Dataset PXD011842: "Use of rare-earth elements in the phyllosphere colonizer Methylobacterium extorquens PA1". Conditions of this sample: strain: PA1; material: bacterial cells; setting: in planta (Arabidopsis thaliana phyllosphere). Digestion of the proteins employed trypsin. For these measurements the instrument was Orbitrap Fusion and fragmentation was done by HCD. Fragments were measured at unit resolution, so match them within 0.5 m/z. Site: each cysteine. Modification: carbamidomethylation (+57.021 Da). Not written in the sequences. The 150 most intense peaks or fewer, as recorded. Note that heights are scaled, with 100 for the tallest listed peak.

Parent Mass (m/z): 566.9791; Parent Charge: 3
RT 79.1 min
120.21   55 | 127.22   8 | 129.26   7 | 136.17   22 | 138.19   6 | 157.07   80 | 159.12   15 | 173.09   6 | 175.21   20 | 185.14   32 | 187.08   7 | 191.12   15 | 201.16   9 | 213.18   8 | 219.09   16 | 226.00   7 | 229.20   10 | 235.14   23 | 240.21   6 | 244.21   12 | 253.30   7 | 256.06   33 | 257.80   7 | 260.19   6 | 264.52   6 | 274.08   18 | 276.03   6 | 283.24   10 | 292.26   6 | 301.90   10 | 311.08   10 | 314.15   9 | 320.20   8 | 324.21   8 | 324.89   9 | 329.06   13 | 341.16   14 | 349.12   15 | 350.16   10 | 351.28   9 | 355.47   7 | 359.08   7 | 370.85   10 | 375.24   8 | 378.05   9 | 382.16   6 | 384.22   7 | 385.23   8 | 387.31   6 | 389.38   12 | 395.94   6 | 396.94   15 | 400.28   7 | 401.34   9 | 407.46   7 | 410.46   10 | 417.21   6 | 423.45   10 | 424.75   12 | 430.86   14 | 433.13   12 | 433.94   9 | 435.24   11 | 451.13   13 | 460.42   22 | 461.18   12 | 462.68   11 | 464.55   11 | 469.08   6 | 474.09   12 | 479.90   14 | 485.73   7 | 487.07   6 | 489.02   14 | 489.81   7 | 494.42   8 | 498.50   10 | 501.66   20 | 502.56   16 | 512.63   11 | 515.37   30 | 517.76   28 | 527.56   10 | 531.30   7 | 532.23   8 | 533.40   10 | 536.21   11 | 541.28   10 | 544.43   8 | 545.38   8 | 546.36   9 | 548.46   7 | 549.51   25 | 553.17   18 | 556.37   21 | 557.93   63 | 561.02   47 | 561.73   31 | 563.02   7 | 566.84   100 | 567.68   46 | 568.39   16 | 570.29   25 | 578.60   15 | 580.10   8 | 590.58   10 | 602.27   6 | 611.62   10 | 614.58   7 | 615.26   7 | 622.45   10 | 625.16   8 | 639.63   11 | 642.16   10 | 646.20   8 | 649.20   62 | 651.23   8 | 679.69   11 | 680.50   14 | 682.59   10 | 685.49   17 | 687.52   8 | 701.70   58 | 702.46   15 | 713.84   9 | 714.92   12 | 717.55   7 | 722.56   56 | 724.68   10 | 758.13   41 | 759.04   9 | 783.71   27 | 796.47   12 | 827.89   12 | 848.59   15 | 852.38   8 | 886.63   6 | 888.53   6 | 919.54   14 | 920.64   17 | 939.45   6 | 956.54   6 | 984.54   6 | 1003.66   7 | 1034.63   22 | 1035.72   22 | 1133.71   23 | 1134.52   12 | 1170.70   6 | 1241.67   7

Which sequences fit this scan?
#1 ALAFYVDAFGLKEVR	99%

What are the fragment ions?
157.07,y1-H2O+ or a2+
649.20,y11++ or b12++
722.56,y12++
120.21,imm. F
561.02,parent-H2O+++
758.13,y13++
185.14,b2+
517.76,y9++
1133.71,y10+
460.42,y8++
136.17,imm. Y
1034.63,y9+
175.21,y1+
848.59,y7+
919.54,y8+
1134.52,y10+ M+1
531.30,y4+
417.21,b8-H2O++

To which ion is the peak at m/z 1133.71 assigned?
mz=1133.71; ion=y10+; description=the last 10 residues (VDAFGLKEVR), charge 1+

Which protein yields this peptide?
Lactoylglutathione lyase (BK022_19725, A0A1S1P438), residues 16 to 30 (other genes whose proteins hold it: 1).

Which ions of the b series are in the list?
b2.

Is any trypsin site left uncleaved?
1 missed, following K12.